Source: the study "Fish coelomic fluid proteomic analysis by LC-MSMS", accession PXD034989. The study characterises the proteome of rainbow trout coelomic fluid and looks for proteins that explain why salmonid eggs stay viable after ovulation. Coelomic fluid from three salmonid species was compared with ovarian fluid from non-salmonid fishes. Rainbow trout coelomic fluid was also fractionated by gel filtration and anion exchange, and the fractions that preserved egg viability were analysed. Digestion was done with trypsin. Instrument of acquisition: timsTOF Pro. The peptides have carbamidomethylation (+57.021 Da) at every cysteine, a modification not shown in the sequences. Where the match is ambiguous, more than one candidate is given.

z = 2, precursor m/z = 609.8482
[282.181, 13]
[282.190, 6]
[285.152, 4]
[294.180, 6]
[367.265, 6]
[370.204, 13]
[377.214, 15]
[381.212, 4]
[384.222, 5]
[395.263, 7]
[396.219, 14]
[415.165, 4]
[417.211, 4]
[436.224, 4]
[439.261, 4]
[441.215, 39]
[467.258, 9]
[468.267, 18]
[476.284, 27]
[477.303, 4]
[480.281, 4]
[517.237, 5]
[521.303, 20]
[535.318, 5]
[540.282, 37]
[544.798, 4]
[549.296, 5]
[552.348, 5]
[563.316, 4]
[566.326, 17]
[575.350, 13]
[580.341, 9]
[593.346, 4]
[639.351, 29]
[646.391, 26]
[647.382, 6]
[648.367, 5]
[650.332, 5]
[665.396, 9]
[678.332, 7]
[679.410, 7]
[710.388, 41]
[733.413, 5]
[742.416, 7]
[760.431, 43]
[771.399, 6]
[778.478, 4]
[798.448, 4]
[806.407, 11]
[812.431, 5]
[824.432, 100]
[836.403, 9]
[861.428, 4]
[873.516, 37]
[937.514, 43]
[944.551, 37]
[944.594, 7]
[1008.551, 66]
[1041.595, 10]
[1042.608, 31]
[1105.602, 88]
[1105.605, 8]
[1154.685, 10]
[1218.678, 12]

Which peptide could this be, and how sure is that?
IPAINAVVM(+15.99)FK
Match probability: 99%
Alternatives: none in contention

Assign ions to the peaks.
{"y2": 294.180, "y3": 441.215, "y4": 540.282, "y5": 639.351, "y6": 710.388, "y7": 824.432, "y8": 937.514, "y9": 1008.551, "y10": 1105.605, "b3": 282.181, "b4": 395.263, "b6": 580.341, "b7": 679.410, "b8": 778.478, "y3-CH4SO": 377.214, "y4-CH4SO": 476.284, "y5-CH4SO": 575.350, "y6-CH4SO": 646.391, "y7-CH4SO": 760.431, "y8-CH4SO": 873.516, "y9-CH4SO": 944.551, "b6-NH3": 563.316, "a6": 552.348, "precursor": 1218.678, "int. AINA": 370.204, "int. NAVV": 384.222, "int. PAINA": 467.258, "int. PAINAV": 566.326}